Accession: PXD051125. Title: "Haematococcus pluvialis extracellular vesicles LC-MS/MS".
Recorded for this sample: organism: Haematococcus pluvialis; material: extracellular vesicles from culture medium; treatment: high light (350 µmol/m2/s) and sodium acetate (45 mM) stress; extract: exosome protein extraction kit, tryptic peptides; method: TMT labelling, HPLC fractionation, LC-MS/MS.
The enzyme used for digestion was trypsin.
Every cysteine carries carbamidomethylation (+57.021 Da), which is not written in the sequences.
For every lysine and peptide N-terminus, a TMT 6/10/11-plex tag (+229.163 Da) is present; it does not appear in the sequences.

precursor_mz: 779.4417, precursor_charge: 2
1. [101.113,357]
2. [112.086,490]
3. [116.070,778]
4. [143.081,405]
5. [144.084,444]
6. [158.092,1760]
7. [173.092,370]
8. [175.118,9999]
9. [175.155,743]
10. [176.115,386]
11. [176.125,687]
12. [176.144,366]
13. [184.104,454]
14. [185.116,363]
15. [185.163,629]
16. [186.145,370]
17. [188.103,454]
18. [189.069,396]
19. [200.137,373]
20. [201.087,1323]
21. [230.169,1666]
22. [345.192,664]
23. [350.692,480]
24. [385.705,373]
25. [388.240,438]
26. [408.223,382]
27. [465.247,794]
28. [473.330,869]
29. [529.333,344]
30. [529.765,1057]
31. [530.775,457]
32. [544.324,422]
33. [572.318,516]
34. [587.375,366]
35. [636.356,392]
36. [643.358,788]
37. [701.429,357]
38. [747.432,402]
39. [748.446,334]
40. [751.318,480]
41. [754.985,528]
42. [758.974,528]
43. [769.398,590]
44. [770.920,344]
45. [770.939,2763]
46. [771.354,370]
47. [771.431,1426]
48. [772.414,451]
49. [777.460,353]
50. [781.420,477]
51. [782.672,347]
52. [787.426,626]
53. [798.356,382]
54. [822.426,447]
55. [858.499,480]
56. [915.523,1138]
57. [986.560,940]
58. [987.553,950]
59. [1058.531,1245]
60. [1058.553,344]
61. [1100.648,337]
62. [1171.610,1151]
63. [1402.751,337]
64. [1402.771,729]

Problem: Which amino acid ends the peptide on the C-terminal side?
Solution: Arginine, symbol R.

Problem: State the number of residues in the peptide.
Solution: Number of residues: 13.

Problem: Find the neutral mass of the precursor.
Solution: By the relation M = (m/z − 1.00728) × 2, M is 1556.869 Da.

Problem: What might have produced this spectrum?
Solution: DNLAGSAAELVLR - confident

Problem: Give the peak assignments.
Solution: Imm-R-NH3 at 112.086; int(AA) at 143.081; y1-NH3 at 158.092; int(AE-CO) at 173.092; y1 at 175.118; int(AE) at 201.087; cleaved tag at 230.169; b1 at 345.192; a3 at 544.324; b3 at 572.318; b4 at 643.358; b6-H2O at 769.398; precursor-NH3++ at 770.939; y8 at 858.499; y9 at 915.523; y10 at 986.560; b9 at 1058.531; b10 at 1171.610

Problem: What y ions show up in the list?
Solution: y1, y8, y9 and y10.

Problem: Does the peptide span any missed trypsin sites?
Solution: No missed cleavages.

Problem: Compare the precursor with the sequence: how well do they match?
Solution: The expected m/z is 779.4435, making the error -2.4 ppm.